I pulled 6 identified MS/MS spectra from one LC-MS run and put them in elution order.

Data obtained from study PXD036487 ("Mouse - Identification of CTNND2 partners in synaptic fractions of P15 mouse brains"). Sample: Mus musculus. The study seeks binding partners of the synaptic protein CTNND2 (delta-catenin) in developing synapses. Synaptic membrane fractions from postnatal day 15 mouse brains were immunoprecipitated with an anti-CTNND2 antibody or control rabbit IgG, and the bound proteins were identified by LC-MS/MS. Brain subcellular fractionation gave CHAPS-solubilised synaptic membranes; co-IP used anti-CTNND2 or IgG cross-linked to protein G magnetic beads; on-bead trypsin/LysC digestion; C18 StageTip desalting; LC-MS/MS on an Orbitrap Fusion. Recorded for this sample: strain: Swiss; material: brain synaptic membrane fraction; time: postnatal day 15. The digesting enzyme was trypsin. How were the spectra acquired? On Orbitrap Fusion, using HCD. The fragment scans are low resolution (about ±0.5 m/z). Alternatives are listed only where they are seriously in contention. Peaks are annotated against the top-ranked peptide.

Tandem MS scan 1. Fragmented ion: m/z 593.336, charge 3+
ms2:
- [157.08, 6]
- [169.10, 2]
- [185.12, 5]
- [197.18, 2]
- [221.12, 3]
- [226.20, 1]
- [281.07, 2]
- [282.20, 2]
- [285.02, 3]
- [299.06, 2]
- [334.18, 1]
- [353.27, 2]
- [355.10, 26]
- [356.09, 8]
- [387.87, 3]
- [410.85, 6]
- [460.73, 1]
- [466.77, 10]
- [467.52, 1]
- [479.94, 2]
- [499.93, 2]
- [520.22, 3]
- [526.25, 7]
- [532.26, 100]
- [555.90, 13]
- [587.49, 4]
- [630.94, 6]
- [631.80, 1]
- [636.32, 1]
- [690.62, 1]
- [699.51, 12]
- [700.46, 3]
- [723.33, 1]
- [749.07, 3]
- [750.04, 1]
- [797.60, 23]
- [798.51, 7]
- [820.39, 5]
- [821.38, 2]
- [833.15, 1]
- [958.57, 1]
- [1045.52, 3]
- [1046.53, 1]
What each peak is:
m/z 820.39: y8
m/z 410.85: y8++
m/z 1045.52: y10 +PK
m/z 630.94: y12++ +SK
m/z 749.07: y14++ +VH
m/z 499.93: y14+++
m/z 797.60: y15++ +P
m/z 532.26: y15+++
m/z 555.90: y16+++ +A
m/z 185.12: b2 +LA
m/z 958.57: b9
m/z 479.94: b9++
m/z 466.77: y13+++ or b14-H2O+++
m/z 699.51: y13++ or b14-H2O++
m/z 821.38: y8 13C
m/z 1046.53: y10 13C
Candidates, best first:
1) LAPVHSKPKPSTTATSR - 0.99
Formula: C77H132N24O24; Bonds covered: 6 of 16

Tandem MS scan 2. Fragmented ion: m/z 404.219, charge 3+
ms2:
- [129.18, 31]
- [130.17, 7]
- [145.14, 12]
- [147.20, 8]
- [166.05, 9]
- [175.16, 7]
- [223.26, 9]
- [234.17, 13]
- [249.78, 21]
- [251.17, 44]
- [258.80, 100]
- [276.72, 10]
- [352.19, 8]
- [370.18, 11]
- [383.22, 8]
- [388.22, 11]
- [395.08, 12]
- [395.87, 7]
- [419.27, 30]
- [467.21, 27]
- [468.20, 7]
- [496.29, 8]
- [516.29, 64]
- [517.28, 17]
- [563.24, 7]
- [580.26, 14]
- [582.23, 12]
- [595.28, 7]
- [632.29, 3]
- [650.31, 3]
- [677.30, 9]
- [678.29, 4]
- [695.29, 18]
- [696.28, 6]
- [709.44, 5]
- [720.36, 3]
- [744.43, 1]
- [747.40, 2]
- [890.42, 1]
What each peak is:
m/z 147.20: y1 +K
m/z 419.27: y4 +GSK
m/z 516.29: y5 +P
m/z 258.80: y5++
m/z 744.43: y7 +LD
m/z 251.17: b2 +LH
m/z 352.19: b3 +T
m/z 467.21: b4 +D
m/z 234.17: b4++
m/z 580.26: b5 +L
m/z 695.29: b6 +D
m/z 129.18: y1-H2O
m/z 249.78: y5-H2O++
m/z 677.30: b6-H2O
m/z 468.20: b4 13C
m/z 517.28: y5 13C
m/z 678.29: b6-H2O 13C
m/z 696.28: b6 13C
Candidates, best first:
1) LHTDLDPGSKK - 0.99
Formula: C52H87N15O18; Bonds covered: 7 of 10

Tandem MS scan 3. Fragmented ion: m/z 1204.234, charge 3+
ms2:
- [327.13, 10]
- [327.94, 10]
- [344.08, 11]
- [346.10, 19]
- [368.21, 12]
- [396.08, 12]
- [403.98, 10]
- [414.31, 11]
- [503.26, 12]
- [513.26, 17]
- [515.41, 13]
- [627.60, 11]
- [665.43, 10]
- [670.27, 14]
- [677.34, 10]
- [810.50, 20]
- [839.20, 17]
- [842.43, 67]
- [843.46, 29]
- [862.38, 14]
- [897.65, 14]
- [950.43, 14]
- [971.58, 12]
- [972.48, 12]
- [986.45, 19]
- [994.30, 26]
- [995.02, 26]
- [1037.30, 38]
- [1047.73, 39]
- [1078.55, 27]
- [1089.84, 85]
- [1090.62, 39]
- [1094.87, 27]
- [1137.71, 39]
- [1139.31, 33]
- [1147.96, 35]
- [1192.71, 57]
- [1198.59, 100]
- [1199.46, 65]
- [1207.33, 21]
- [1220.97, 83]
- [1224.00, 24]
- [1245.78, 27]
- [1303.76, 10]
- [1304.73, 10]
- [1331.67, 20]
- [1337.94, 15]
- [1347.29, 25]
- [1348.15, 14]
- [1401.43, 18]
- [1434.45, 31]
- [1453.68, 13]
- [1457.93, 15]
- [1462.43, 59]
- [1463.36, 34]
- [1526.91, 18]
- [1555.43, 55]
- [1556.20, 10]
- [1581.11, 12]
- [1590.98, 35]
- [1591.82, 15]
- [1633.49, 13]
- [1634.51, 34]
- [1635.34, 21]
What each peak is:
m/z 346.10: y3 +QAK
m/z 810.50: y8
m/z 897.65: y9 +S
m/z 513.26: y10++ +K
m/z 627.60: y12++ +EV
m/z 994.30: y19++
m/z 1137.71: y22++ +SSI
m/z 1462.43: y29++
m/z 1037.30: y31+++ +GQ
m/z 1089.84: y33+++ +SA
m/z 503.26: b6
m/z 1401.43: b29++
m/z 1633.49: b34++
m/z 327.13: b4-H2O
m/z 414.31: b5-H2O
m/z 670.27: b8-H2O
m/z 950.43: y18++ or y28-H2O+++
m/z 1198.59: prec-H2O+++
Candidates, best first:
1) SGTVSAGQGSSSSEDSSISSDETDVEVKSPAKPAQAK - 0.90
Formula: C145H240N42O65; Bonds covered: 10 of 36; Protein: Treacle protein (Tcof1, O08784)

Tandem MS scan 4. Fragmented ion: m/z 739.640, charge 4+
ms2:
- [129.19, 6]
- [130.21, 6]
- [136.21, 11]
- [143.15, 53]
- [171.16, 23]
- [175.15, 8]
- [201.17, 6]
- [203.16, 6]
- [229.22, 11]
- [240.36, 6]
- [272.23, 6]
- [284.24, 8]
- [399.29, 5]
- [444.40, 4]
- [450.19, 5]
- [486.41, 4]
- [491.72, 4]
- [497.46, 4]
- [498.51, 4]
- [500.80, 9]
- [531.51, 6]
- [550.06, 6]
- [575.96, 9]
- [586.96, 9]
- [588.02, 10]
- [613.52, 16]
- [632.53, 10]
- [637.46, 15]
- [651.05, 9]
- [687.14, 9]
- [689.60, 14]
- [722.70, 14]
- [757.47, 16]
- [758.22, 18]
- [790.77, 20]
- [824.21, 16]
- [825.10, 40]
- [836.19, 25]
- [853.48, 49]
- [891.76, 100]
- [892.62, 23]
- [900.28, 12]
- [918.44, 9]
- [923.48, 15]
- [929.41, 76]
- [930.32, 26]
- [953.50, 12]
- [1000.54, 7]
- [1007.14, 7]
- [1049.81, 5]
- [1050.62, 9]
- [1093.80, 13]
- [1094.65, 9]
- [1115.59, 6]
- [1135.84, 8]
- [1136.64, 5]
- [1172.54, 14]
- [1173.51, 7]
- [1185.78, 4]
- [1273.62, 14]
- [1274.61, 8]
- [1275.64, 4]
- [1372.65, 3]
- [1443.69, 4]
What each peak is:
m/z 613.52: y6
m/z 1000.54: y10
m/z 500.80: y10++
m/z 1115.59: y11 +D
m/z 1172.54: y12 +G
m/z 586.96: y12++
m/z 1273.62: y13 +T
m/z 637.46: y13++
m/z 1372.65: y14 +V
m/z 687.14: y14++
m/z 1443.69: y15 +A
m/z 1135.84: y22++
m/z 790.77: y23+++ +V
m/z 824.21: y24+++ +T
m/z 853.48: y25+++ +S
m/z 891.76: y26+++ +D
m/z 929.41: y27+++ +I
m/z 171.16: b2 +GI
m/z 284.24: b3 +I
m/z 399.29: b4 +D
m/z 486.41: b5 +S
m/z 1007.14: b20++
m/z 129.19: y1-H2O
m/z 130.21: y1-NH3
m/z 143.15: a2
m/z 722.70: y15++ or y21-H2O+++
m/z 1173.51: y12 13C
m/z 1274.61: y13 13C
Candidates, best first:
1) GIIDSTVSEQRQVVAVTGDGTNDGPALKK - 0.99
Formula: C124H211N37O46; Bonds covered: 14 of 28; Protein: Plasma membrane calcium-transporting ATPase 1 (Atp2b1, G5E829)

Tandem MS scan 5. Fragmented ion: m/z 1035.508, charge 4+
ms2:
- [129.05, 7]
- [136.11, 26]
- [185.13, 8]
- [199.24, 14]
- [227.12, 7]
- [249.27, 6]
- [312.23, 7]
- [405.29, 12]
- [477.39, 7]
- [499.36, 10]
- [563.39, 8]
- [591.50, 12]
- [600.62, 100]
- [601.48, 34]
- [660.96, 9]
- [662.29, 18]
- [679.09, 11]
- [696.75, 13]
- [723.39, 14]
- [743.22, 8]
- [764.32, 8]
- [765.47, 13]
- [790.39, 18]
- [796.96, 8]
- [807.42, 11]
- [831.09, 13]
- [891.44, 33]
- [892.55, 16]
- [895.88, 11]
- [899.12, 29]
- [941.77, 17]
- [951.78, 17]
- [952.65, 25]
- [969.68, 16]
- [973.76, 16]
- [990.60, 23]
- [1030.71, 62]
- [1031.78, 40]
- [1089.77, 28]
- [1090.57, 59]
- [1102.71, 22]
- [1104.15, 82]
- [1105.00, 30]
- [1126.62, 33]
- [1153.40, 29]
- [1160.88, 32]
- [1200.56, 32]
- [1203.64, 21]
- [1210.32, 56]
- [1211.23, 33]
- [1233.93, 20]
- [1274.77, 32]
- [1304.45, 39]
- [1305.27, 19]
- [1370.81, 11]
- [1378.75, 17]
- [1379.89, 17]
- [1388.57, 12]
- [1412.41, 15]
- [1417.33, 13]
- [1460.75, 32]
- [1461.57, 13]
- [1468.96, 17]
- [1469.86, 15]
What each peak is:
m/z 227.12: y4++
m/z 1090.57: y10
m/z 1203.64: y11 +L
m/z 723.39: y13++ +EI
m/z 796.96: y14++ +F
m/z 764.32: b14++
m/z 973.76: b18++
m/z 1030.71: b19++ +N
m/z 1160.88: b21++ +PY
m/z 1210.32: b22++ +V
m/z 807.42: b22+++
m/z 899.12: b24+++ +QF
m/z 1412.41: b25++ +E
m/z 1468.96: b26++ +I
m/z 129.05: y1-H2O
m/z 563.39: y5-H2O
m/z 790.39: b8-H2O
m/z 136.11: Y immonium
Candidates, best first:
1) KGHITGLTGVMEFREDSSNPYVQFEILGTTYSETFGK - 0.90
Formula: C185H280N46O60S; Bonds covered: 11 of 36; Protein: Glutamate receptor ionotropic, delta-1 (Grid1, Q61627)

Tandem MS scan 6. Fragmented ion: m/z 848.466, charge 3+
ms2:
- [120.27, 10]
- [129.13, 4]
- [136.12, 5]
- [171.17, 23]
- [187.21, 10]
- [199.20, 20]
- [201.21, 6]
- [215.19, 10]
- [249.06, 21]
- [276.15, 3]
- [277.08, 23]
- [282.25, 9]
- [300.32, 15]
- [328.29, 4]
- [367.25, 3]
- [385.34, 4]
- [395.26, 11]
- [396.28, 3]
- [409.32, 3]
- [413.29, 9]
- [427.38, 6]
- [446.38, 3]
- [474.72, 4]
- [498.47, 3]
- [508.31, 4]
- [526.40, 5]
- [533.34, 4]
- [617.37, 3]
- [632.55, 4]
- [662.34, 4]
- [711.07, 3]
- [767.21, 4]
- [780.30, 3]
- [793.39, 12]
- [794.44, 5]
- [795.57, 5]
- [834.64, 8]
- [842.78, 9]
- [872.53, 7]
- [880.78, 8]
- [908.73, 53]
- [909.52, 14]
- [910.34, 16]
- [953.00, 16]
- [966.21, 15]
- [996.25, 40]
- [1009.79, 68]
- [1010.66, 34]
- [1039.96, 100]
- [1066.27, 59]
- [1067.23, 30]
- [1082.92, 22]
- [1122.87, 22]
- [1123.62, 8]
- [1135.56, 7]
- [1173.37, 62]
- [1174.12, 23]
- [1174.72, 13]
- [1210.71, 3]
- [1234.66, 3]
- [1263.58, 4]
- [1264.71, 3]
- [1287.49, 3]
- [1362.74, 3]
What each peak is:
m/z 276.15: y2 +TR
m/z 446.38: y4 +GI
m/z 533.34: y5 +S
m/z 662.34: y6 +E
m/z 793.39: y7 +M
m/z 1135.56: y10 +QTL
m/z 1362.74: y12 +VK
m/z 795.57: y14++ +NI
m/z 908.73: y16++ +PE
m/z 966.21: y17++ +D
m/z 1009.79: y18++ +S
m/z 1066.27: y19++ +L
m/z 1122.87: y20++ +L
m/z 1173.37: y21++ +T
m/z 199.20: b2 +VV
m/z 300.32: b3 +T
m/z 413.29: b4 +L
m/z 526.40: b5 +L
m/z 282.25: b3-H2O
m/z 395.26: b4-H2O
m/z 508.31: b5-H2O
m/z 171.17: a2
m/z 385.34: a4
m/z 498.47: a5
m/z 842.78: prec-H2O+++
m/z 396.28: b4-H2O 13C
m/z 794.44: y7 13C
Candidates, best first:
1) VVTLLSDPENIVKQTLMESGITR - 0.99
Formula: C110H191N29O37S; Bonds covered: 14 of 22; Protein: Phosphoinositide 3-kinase regulatory subunit 4 (Pik3r4, Q8VD65)